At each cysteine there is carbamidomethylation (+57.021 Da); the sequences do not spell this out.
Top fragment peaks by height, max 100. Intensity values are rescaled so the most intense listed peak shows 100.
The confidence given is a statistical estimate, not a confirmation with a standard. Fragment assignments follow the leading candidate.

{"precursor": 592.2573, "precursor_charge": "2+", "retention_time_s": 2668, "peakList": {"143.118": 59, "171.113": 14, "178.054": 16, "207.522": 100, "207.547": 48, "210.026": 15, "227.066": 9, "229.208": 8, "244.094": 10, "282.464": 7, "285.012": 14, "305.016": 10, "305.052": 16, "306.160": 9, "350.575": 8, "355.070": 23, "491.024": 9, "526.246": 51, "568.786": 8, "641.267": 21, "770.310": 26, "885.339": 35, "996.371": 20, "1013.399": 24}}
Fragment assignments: 306.160 (y2), 526.246 (y4), 641.267 (y5), 770.310 (y6), 885.339 (y7), 1013.399 (y8), 171.113 (b2), 996.371 (y8-NH3), 143.118 (a2), 244.094 (QD internal)
Interpretation: GLQDEDGYRM [high]
Formula: C48H74N14O19S
Monoisotopic mass: 1182.4975 Da
Mass error: +2.1 ppm
Explained intensity: 48%
Bond coverage: 6 of 9
Measured neutral mass: 1182.500 Da
Residues whose order the peaks leave open: G1-L2, G7-Y8, R9-M10

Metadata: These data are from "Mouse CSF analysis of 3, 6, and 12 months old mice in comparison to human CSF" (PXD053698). Species in the dataset: Homo sapiens and Mus musculus. The sample: clinical group: no history of neurological disease; material: cerebrospinal fluid. Digestion protease: trypsin. Measured on Q Exactive (HCD).